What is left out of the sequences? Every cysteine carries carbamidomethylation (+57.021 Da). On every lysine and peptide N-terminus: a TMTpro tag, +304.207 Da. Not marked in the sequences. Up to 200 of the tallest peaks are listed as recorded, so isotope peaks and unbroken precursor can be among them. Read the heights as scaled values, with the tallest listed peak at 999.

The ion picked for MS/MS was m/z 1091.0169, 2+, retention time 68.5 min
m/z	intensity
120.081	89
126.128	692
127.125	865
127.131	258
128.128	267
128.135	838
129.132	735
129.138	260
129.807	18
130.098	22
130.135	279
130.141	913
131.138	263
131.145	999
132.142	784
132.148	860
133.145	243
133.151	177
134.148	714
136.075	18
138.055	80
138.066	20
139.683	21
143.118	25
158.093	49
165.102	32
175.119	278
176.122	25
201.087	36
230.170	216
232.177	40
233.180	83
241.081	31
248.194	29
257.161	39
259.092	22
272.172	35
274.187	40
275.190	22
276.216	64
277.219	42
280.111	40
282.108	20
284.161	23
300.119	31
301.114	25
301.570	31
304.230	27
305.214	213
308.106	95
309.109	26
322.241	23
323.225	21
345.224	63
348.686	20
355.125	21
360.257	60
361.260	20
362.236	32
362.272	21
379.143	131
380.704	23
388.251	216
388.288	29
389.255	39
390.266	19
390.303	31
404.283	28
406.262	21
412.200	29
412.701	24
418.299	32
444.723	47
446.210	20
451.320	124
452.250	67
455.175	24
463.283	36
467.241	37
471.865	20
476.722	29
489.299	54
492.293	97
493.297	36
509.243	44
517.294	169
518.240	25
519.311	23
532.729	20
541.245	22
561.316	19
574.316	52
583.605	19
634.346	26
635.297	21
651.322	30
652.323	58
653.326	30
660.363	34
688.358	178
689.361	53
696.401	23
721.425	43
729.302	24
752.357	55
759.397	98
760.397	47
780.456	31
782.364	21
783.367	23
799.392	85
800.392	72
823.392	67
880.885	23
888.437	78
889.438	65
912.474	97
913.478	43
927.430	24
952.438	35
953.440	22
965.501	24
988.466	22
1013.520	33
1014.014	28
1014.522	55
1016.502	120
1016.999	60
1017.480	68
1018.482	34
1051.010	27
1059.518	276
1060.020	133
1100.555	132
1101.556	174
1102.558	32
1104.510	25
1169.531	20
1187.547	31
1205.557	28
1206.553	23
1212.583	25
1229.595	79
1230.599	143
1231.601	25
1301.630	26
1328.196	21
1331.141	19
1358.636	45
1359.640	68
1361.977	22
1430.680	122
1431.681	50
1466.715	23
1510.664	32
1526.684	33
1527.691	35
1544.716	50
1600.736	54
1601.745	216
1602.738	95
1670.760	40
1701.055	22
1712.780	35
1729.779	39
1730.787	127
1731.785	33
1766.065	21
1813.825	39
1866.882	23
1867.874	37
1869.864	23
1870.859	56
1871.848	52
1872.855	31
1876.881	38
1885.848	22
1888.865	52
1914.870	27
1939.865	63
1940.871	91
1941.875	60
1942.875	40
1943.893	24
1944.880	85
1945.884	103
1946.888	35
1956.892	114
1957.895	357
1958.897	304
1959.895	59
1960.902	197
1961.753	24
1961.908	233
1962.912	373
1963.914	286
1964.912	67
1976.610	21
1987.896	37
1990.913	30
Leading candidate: M[+15.9949]EGNAEESTLFCFAVR (99%)
Modified residues: oxidation on M1
Molecular formula: C87[13C]7H146N22[15N]2O31S2
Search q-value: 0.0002
Order not fixed by the main ion series: G3-N4
Matched peaks: y1 (175.119); y2 (274.187); y3 (345.224); y4 (492.293); y5 (652.323); y6 (799.392); y7 (912.474); y8 (1013.520); y9 (1100.555); y10 (1229.595); y11 (1358.636); y14 (1600.736); y15 (1729.779); b1 (452.250); b4 (752.357); b5 (823.392); b6 (952.438); y1-NH3 (158.093); y2-NH3 (257.161); y5-NH3 (635.297); y6-NH3 (782.364); y13-NH3 (1526.684); b2-CH4SO (517.294); b3-CH4SO (574.316); b4-CH4SO (688.358); b5-CH4SO (759.397); b6-CH4SO (888.437); b7-CH4SO (1017.480); b8-CH4SO (1104.510); b9-CH4SO (1205.557); EGN internal (301.114); CFA internal (379.143); FCF internal (455.175); immonium F (120.081); intact tag (305.214); reporter ion (126.128); reporter ion (127.125); reporter ion (127.131); reporter ion (128.128); reporter ion (128.135); reporter ion (129.132); reporter ion (129.138); reporter ion (130.135); reporter ion (130.141); reporter ion (131.138); reporter ion (131.145); reporter ion (132.142); reporter ion (132.148); reporter ion (133.145); reporter ion (133.151); reporter ion (134.148); y1 isotope (176.122); y4 isotope (493.297); y5 isotope (653.326); b4-CH4SO isotope (689.361); b5-CH4SO isotope (760.397); y6 isotope (800.392); b6-CH4SO isotope (889.438); y7 isotope (913.478); b6 isotope (953.440); b7-CH4SO isotope (1018.482); y9 isotope (1101.556); y9 2nd isotope (1102.558); b9-CH4SO isotope (1206.553); y11 isotope (1359.640); y13-NH3 isotope (1527.691)

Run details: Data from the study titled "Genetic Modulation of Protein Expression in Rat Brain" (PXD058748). Sample from Rattus norvegicus. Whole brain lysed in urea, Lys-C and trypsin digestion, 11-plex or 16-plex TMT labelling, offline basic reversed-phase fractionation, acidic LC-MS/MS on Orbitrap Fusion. Recorded for this sample: material: whole brain. Digest: trypsin. These are HCD spectra acquired on Orbitrap Fusion.